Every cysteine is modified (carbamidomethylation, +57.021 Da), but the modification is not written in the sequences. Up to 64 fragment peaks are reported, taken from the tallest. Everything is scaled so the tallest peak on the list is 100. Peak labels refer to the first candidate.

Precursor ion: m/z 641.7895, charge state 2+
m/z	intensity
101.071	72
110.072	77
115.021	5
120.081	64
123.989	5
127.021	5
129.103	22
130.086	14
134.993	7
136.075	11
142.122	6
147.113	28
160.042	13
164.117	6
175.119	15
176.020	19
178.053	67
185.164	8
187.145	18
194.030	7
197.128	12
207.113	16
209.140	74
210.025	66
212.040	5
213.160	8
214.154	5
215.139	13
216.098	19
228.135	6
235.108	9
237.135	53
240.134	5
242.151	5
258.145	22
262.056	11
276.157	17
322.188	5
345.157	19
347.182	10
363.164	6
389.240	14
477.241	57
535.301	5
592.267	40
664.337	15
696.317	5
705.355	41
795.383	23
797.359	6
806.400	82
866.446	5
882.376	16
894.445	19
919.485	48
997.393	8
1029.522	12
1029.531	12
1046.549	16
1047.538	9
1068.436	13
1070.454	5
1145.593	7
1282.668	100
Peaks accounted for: y(1) +R = 175.12; y(2) +F = 322.19; y(5) +MNE = 696.32; y(7) +GE = 882.38; y(8) +D = 997.39; y(9) +A = 1068.44; b(2) +LT = 215.14; b(2)-H2O = 197.13; a(2) = 187.15; immonium F = 120.08
Possible peptides:
1. LTADGEMNEFR [highly likely, 90%]
Formula: C53H83N15O20S; Monoisotopic mass: 1281.5660 Da; Mass error: -1.2 ppm; Matched intensity: 12%; Bonds covered: 6 of 10; Order not fixed by the main ion series: L1-T2, G5-E6, M7-E9

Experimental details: Protease used: trypsin. The data come from Orbitrap Fusion. Multiply charged fragments may be listed at their singly charged m/z, since the data were charge-deconvoluted.